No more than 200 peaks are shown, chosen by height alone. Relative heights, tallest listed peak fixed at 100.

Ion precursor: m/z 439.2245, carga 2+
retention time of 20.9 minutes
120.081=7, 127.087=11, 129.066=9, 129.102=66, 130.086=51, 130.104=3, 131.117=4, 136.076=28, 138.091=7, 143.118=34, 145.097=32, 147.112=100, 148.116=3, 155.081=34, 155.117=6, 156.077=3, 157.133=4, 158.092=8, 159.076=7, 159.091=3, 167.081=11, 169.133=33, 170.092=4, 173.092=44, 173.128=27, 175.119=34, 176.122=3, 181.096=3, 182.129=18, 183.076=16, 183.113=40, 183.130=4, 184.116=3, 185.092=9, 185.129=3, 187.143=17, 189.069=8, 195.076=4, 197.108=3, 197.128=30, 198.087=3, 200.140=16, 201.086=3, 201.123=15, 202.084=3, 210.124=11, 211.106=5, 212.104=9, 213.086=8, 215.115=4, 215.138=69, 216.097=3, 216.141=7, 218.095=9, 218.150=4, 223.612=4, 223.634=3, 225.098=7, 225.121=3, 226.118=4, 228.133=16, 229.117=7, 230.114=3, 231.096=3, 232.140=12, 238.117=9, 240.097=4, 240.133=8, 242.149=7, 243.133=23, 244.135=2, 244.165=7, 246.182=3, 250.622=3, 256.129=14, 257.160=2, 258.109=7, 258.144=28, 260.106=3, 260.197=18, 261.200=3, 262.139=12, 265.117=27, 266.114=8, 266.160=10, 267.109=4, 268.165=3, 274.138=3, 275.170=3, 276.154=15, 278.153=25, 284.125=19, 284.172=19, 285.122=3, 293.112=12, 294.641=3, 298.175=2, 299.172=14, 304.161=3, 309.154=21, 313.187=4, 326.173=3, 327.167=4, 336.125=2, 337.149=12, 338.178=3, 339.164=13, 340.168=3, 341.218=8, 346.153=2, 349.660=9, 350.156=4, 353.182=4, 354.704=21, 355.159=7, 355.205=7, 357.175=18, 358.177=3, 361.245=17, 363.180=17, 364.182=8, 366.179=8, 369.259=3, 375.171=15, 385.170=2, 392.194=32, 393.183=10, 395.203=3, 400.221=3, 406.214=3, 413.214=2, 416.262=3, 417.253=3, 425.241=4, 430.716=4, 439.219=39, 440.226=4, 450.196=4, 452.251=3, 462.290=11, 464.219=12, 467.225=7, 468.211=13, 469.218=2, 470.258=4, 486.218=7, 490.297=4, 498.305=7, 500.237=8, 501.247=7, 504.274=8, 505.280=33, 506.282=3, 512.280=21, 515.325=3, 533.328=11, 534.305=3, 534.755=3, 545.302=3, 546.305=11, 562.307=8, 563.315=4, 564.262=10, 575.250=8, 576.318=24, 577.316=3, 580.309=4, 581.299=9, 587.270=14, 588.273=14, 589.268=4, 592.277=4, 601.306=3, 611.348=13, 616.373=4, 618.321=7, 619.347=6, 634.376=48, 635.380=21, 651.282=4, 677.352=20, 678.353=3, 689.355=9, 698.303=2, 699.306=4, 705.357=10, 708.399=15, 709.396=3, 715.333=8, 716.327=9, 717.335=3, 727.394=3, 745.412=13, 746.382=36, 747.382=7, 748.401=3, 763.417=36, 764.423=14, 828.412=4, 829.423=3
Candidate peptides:
* EATAINMK | high
* ATLQAMDK | very low
The fragments do not clearly separate these candidates.
Modifications: none
Molecular formula: C36H64N10O13S
Error: -3.5 ppm
Neutral mass: 876.434 Da
Order not fixed by the main ion series: none
Fragment assignments (first sequence): 147.112 y1+, 278.153 y2+, 392.194 y3+, 505.280 y4+, 576.318 y5+, 748.401 y7+, 201.086 b2+, 129.102 y1-H2O+, 130.086 y1-NH3+, 375.171 y3-NH3+, 183.076 b2-H2O+, 284.125 b3-H2O+, 355.159 b4-H2O+, 173.092 a2+, 274.138 a3+, 430.716 prec-NH3++, 299.172 int(AIN), 400.221 int(TAIN), 130.104 y1-H2O+ 13C, 148.116 y1+ 13C, 506.282 y4+ 13C, 577.316 y5+ 13C
Probably mixed in: GIPVVEHK (2+, m/z 439.76): 268.165 b3+, 284.172 y2+, 413.214 y3+, 512.280 y4+, 611.348 y5+, 708.399 y6+

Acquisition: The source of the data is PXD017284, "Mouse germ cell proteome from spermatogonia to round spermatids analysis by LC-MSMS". Sample species: Mus musculus. Experimental condition: material: male germ cells; time: round spermatids; fraction: fraction 1. The protease used was trypsin. Instrument: Q Exactive HF, HCD.